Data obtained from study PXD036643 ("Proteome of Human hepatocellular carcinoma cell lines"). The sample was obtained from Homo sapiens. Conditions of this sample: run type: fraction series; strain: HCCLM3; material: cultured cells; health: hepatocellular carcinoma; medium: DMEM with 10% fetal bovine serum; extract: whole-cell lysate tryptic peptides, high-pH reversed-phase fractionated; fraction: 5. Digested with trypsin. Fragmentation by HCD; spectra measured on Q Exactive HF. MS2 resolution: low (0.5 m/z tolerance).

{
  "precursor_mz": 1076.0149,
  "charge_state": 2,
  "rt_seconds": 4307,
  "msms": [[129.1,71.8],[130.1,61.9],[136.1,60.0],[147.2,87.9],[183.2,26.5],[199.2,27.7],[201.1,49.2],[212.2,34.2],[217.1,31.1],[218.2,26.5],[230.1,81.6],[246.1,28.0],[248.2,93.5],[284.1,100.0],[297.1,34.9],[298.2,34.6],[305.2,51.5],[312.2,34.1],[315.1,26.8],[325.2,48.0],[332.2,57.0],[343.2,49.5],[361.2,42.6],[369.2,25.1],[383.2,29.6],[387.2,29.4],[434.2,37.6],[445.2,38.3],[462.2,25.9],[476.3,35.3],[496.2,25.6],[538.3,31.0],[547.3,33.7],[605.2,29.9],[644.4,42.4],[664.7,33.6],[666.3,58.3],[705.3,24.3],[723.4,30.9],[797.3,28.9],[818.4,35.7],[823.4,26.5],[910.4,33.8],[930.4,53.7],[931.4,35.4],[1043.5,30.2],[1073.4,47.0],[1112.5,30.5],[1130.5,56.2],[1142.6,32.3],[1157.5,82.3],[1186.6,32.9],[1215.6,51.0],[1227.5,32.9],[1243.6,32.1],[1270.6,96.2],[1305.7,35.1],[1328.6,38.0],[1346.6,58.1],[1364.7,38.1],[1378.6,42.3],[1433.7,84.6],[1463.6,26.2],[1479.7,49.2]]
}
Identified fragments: none made
Peptide candidates: unidentified
Observed mass: 2150.015 Da